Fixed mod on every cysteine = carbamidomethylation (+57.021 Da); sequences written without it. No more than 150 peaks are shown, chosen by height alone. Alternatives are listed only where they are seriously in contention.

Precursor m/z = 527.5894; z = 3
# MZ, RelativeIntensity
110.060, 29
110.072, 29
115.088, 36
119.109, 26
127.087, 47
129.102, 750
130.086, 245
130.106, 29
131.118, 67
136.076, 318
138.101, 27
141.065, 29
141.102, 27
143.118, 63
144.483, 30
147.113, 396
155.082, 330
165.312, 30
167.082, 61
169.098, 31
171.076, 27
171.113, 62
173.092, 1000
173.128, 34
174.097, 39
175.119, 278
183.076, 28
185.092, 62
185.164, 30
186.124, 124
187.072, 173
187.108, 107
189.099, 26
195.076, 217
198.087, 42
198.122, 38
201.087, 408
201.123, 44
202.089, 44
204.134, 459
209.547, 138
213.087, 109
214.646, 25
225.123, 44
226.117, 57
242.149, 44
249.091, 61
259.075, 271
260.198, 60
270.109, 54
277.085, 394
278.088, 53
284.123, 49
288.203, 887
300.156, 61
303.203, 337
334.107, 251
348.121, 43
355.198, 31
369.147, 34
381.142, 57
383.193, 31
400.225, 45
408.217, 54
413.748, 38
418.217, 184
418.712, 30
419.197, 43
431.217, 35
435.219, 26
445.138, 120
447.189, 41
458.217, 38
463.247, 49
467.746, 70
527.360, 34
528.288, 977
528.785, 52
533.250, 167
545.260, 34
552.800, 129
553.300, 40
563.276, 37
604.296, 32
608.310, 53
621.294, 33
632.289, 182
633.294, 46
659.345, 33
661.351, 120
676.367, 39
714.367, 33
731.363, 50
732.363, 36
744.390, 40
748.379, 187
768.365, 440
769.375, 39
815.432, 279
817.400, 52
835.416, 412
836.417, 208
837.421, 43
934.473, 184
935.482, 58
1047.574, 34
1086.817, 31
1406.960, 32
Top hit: AEM(+15.99)EGLVSSKDDVGK, 99%
Elemental formula: C64H109N17O27S | Backbone bonds with an ion: 12 of 14 | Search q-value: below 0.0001 | Protein's organism: Felis catus | Neutral mass: 1579.746 Da | Order not fixed by the main ion series: A1-E2
Annotation: 147.11 y1, 204.13 y2, 303.20 y3, 533.25 y5, 661.35 y6, 748.38 y7, 835.42 y8, 467.75 y9(2+), 1047.57 y10, 552.80 y11(2+), 201.09 b2, 348.12 b3, 129.10 y1-H2O, 130.09 y1-NH3, 186.12 y2-H2O, 187.11 y2-NH3, 731.36 y7-NH3, 817.40 y8-H2O, 608.31 y12-H2O(2+), 183.08 b2-H2O, 284.12 b3-CH4SO, 769.38 b8-CH4SO, 173.09 a2, 300.16 int. EGL, 334.11 int. M(+15.99)EG, 447.19 int. M(+15.99)EGL, 130.11 y1-H2O M+1, 174.10 a2 M+1, 202.09 b2 M+1, 553.30 y11(2+) M+1, 732.36 y7-NH3 M+1, 836.42 y8 M+1, 837.42 y8 M+2

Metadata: Organism(s): Felis catus. Recorded for this sample: material: brain tissue; health: healthy. The protein sample was treated with trypsin for digestion. Instrument = Q Exactive HF; fragmentation = HCD.